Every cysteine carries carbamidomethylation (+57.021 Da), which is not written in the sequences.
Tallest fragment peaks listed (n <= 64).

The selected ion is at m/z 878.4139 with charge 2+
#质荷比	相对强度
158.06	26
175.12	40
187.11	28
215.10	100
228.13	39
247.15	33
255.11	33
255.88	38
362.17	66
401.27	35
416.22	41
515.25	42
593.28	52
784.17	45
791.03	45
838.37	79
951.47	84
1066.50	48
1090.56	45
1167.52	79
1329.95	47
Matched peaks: 593.28 (y5+), 838.37 (y8+), 951.47 (y9+), 1066.50 (y10+), 1167.52 (y11+), 215.10 (b2+), 362.17 (b3+), 187.11 (a2+), 228.13 (int(VQ)), 247.15 (int(FV))
Rank 1: VDFVQTDISSAESTEK 90%
Molecular formula: C74H118N18O31; Monoisotopic mass: 1754.8210 Da; Precursor error: -4.4 ppm; Backbone bonds with an ion: 7 of 15; Residues whose order the peaks leave open: V1-D2, V4-Q5, S9-A11, E12-K16

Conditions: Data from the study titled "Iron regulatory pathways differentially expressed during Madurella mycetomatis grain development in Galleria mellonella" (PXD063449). Source organism: Madurella mycetomatis. Sample details: strain: MM55; material: mycelia; treatment: iron limitation; time: 7 days; medium: iron-deplete yeast nitrogen base with glucose and glutamine, pH 6.5; extract: SDS lysate, FASP tryptic digest. Protease for the digest: trypsin. Instrument = Q Exactive; fragmentation = HCD.